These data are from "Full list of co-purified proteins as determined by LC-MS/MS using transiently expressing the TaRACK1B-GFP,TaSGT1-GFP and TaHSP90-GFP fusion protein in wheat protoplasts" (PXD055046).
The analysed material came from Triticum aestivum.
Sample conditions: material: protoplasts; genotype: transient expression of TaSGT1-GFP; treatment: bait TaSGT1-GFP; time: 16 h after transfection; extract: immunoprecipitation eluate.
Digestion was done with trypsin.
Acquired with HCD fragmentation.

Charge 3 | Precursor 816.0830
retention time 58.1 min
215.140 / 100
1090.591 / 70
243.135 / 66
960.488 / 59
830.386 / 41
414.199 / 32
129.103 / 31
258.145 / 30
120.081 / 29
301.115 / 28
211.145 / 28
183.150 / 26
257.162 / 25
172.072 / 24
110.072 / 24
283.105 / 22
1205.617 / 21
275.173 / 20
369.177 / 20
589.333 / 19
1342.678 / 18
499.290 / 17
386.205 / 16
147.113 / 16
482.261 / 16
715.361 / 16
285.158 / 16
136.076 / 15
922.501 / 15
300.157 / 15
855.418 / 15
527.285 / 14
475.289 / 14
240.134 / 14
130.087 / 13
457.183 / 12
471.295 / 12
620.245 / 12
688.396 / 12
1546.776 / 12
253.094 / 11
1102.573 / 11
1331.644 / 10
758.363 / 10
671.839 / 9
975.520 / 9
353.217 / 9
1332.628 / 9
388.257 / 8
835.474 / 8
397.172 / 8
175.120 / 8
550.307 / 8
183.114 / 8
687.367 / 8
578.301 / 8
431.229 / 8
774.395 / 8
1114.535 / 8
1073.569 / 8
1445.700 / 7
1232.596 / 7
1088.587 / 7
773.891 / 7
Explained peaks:
m/z 215.140: a2
m/z 1090.591: y10
m/z 243.135: b2
m/z 960.488: y17^2+
m/z 414.199: b4
m/z 129.103: y1-H2O
m/z 258.145: y2-NH3
m/z 120.081: immonium F
m/z 301.115: internal EGN
m/z 211.145: internal LP
m/z 183.150: internal LP-CO
m/z 257.162: y2-H2O
m/z 172.072: internal GN
m/z 110.072: immonium H
m/z 283.105: internal EGN-H2O
m/z 1205.617: y11
m/z 275.173: y2
m/z 589.333: y5
m/z 1342.678: y12
m/z 499.290: a5
m/z 386.205: a4
m/z 147.113: y1
m/z 715.361: internal PLYGFH
m/z 285.158: internal GNL
m/z 136.076: immonium Y
m/z 922.501: y8
m/z 300.157: b3
m/z 855.418: y15^2+
m/z 527.285: b5
m/z 475.289: y4
m/z 130.087: y1-NH3
m/z 457.183: internal GFHD
m/z 688.396: y6
m/z 1546.776: y14
m/z 253.094: internal HD
m/z 1102.573: y20^2+
m/z 671.839: y12^2+
m/z 975.520: y9-H2O
m/z 388.257: y3
m/z 835.474: y7
m/z 397.172: b4-NH3
m/z 578.301: internal PLYGF
m/z 431.229: internal PLYG
m/z 774.395: y14^2+ isotope
m/z 1073.569: y10-NH3
m/z 773.891: y14^2+
Likeliest peptide: LEGNLPLYGFHDPASFVNSIQK
Reliability: 0.99
Other possibilities: none
Modifications: none; Molecular formula: C113H168N28O33; Theoretical neutral mass: 2445.2329 Da; Precursor error: -2.3 ppm; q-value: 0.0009; Order not fixed by the main ion series: L1-E2, P6-L7, G9-F10, P13-A14